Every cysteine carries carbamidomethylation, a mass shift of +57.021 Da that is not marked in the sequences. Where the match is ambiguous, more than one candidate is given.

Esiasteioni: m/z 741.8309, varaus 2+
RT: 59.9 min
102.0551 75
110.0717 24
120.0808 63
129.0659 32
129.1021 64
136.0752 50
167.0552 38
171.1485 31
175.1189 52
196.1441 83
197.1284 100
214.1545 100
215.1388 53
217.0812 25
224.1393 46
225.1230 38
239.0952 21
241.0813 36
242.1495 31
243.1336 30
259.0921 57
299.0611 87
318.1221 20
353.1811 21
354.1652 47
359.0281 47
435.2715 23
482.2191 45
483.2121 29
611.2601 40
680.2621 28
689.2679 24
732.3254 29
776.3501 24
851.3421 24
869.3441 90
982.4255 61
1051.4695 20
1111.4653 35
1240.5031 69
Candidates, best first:
1. QLEELEEEFCR via the M+1 peak (0.90)
Formula: C62H96N16O24S
Calculated mass: 1480.6504 Da
Matched intensity: 60%
Cleavages seen: 7 of 10
From protein: Rho guanine nucleotide exchange factor 1 (ARHGEF1, Q92888)
Observed mass: 1481.647 Da (M+1 peak)
Residues the ladder does not order: Q1-L2, F9-C10
Peaks accounted for: 214.1545: a2, 869.3441: y6, 102.0551: immonium E, 1240.5031: y9, 120.0808: immonium F, 982.4255: y7, 259.0921: internal-EE, 215.1388: internal-LE-CO, 175.1189: y1, 354.1652: b3-NH3, 224.1393: b2-H2O, 482.2191: y3, 611.2601: y4, 225.1230: b2-NH3, 241.0813: internal-EE-H2O, 1111.4653: y8, 242.1495: b2, 243.1336: internal-LE, 732.3254: precursor-H2O²⁺, 483.2121: b4-NH3, 851.3421: y6-H2O, 353.1811: b3-H2O, 318.1221: y2-NH3

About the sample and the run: The biological material was derived from Homo sapiens. The protein sample was treated with trypsin for digestion. Precursor fragmentation: HCD.